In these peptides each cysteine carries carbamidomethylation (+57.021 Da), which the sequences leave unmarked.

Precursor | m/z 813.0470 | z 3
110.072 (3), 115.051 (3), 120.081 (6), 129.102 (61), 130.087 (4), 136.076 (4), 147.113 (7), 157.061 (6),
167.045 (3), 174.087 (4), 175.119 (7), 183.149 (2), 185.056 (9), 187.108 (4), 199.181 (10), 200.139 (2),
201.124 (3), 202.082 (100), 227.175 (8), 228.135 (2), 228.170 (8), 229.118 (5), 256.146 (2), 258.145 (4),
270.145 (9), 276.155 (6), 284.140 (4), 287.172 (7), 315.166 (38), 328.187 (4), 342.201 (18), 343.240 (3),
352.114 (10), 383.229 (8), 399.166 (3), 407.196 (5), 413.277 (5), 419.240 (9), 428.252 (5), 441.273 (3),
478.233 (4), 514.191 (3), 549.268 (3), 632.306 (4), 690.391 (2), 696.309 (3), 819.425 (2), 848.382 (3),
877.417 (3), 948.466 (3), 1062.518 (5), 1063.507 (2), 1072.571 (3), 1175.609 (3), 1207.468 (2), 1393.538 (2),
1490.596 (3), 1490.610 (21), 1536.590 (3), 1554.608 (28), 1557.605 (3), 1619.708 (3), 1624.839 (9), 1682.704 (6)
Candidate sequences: {"SNIILDVKPWDDETDM[Oxidation]AAMEK": "99%"}
Elemental formula: C104H165N25O38S2; Mass error: +0.1 ppm; Explained intensity: 76%; Backbone bonds with an ion: 11 of 20; Source protein: Probable elongation factor 1-delta isoform X1 (LOC118279562, A0A2H1WYK3); Residues: 181-201; Protein's organism: Spodoptera frugiperda; Observed mass: 2436.119 Da
Fragment assignments: 147.11 y(1)+ | 276.16 y(2)+ | 407.20 y(3)+ | 478.23 y(4)+ | 549.27 y(5)+ | 696.31 y(6)+ | 1554.61 y(13)+ | 1682.70 y(14)+ | 202.08 b(2)+ | 315.17 b(3)+ | 428.25 b(4)+ | 129.10 y(1)-H2O+ | 130.09 y(1)-NH3+ | 258.15 y(2)-H2O+ | 632.31 y(6)-CH4SO+ | 848.38 y(8)-CH4SO+ | 1490.61 y(13)-CH4SO+ | 1536.59 y(13)-H2O+ | 185.06 b(2)-NH3+ | 174.09 a(2)+ | 287.17 a(3)+ | 199.18 int. II-CO | 200.14 int. NI-CO | 201.12 int. LD-CO | 227.18 int. II | 228.14 int. NI | 228.17 int. VK | 229.12 int. LD | 256.15 int. PW-CO | 284.14 int. PW | 328.19 int. LDV | 342.20 int. ILD | 399.17 int. PWD | 441.27 int. ILDV | 514.19 int. PWDD

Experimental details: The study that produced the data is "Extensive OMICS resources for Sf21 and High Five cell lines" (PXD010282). Species in the dataset: Spodoptera frugiperda and Trichoplusia ni. Sample conditions: strain: Sf21; material: cells; extract: tryptic peptides, high pH reversed-phase prefractionated; method: MaxQuant Andromeda peak list, HCD FTMS. The proteins underwent trypsin digestion. Note that fragments of known charge are reported as if singly charged.